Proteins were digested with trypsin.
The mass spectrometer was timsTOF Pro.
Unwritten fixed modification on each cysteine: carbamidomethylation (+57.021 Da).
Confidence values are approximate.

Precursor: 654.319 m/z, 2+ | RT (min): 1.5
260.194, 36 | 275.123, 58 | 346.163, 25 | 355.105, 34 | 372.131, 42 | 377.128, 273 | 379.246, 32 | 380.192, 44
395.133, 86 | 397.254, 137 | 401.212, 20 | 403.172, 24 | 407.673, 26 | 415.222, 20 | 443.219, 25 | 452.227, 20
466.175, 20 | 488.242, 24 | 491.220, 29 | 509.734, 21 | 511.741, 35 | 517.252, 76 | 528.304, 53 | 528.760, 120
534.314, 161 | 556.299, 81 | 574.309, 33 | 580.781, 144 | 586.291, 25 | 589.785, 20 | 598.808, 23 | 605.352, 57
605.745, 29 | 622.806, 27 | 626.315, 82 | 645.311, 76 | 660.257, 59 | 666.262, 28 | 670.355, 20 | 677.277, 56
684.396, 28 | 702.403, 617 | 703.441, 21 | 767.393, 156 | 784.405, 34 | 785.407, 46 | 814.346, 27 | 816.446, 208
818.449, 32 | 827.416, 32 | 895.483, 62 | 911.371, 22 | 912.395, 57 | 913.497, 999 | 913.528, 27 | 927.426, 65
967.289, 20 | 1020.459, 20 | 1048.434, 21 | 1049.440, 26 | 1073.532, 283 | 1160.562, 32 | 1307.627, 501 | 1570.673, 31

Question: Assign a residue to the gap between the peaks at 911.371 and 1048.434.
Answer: They sit 137.063 apart, and that matches histidine (H) (residue mass 137.059).

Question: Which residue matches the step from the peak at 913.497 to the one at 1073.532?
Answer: The difference is 160.035, which corresponds to cysteine (C) with carbamidomethylation, residue mass 160.031.

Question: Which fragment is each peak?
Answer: y2 260.194 | HH internal 275.123 | AHH internal 346.163 | CPN internal 372.131 | b3-H2O 377.128 | y3-H2O 379.246 | PNPA internal 380.192 | b3 395.133 | y3 397.254 | PNPAH internal 517.252 | y9-NH3 2+ 528.760 | y4 534.314 | PAHHL internal 556.299 | y10 2+ 580.781 | y5 605.352 | p-H2O 2+ 645.311 | y6 702.403 | y7 816.446 | b8 911.371 | y8 913.497 | b9 1048.434 | b9 isotope 1049.440 | y9 1073.532 | y10 1160.562 | p 1307.627

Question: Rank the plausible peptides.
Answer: FSCPNPAHHLK
Confidence: 99%
Runners-up: nothing close

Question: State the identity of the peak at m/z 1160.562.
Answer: m/z 1160.562 = y10; the last 10 residues (SCPNPAHHLK), charge 1+.

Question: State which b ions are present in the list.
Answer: b3, b8 and b9.